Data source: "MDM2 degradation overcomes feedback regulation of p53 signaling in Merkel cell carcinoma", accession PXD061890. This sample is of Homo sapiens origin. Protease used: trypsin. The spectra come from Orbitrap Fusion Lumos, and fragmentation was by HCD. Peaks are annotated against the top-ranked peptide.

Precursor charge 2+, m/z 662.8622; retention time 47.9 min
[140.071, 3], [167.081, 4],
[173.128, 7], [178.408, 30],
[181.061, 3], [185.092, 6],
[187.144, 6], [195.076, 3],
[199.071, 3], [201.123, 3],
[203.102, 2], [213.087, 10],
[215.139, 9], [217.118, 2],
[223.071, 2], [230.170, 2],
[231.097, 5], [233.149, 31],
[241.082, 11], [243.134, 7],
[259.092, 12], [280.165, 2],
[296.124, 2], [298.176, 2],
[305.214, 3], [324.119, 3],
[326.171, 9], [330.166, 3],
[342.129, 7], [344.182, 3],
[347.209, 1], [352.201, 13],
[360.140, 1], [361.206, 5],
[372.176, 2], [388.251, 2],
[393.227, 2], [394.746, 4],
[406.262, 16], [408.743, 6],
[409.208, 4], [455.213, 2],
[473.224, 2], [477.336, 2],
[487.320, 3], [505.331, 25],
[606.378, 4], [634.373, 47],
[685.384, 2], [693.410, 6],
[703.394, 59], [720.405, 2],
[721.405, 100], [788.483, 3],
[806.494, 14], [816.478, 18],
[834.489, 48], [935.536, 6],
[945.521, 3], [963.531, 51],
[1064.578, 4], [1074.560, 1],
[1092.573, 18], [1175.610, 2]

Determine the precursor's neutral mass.
1323.710 Da = 2 × (m/z − 1.00728).

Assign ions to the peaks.
721.41 → b4+
703.39 → b4-H2O+
963.53 → b6+
834.49 → b5+
634.37 → b3+
233.15 → y2+
505.33 → b2+
1092.57 → b7+
816.48 → b5-H2O+
406.26 → b1+
806.49 → a5+
259.09 → int EE
241.08 → int EE-H2O
213.09 → int ET-H2O
215.14 → y2-H2O+
243.13 → int LE
342.13 → int EET-H2O
173.13 → int SL-CO
693.41 → a4+
935.54 → a6+
231.10 → int ET
1064.58 → a7+
606.38 → a3+
487.32 → b2-H2O+
330.17 → int ESL
344.18 → y3-H2O+
201.12 → int SL
945.52 → b6-H2O+
305.21 → whole tag
477.34 → a2+
1175.61 → b8-H2O+
203.10 → int ET-CO
372.18 → int LEE
473.22 → y4-H2O+
1074.56 → b7-H2O+
360.14 → int EET

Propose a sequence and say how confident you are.
(tmtpro)-TVESLEETL (prob. 99%)